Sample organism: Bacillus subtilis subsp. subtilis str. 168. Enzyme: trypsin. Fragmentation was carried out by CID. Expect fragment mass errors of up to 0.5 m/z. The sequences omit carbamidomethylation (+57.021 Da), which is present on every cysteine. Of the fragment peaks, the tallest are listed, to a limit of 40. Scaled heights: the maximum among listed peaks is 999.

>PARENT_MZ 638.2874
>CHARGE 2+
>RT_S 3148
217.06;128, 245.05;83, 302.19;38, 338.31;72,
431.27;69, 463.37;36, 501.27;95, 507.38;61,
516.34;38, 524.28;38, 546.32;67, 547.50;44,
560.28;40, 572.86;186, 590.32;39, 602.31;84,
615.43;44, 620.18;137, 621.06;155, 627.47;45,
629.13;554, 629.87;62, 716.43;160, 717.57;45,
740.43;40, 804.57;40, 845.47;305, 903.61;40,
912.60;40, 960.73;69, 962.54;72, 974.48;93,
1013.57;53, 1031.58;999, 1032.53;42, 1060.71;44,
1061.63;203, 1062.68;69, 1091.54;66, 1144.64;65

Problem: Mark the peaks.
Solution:
| m/z | ion |
|---|---|
| 338.31 | y2 |
| 501.27 | y3 |
| 602.31 | y4 |
| 716.43 | y5 |
| 845.47 | y6 |
| 974.48 | y7 |
| 1031.58 | y8 |
| 516.34 | y8^2 |
| 1144.64 | y9 |
| 572.86 | y9^2 |
| 245.05 | b2 |
| 302.19 | b3 |
| 431.27 | b4 |
| 560.28 | b5 |
| 1013.57 | y8-H2O |
| 629.13 | parent-H2O^2 |
| 717.57 | y5 M+1 |
| 1032.53 | y8 M+1 |

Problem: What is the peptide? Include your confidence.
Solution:
  MLGEENTYYR (confidence 0.99)

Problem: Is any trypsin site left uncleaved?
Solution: No missed sites.

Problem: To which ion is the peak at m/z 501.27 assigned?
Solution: The ion at m/z 501.27 is y3, corresponding to the last 3 residues (YYR), charge 1+.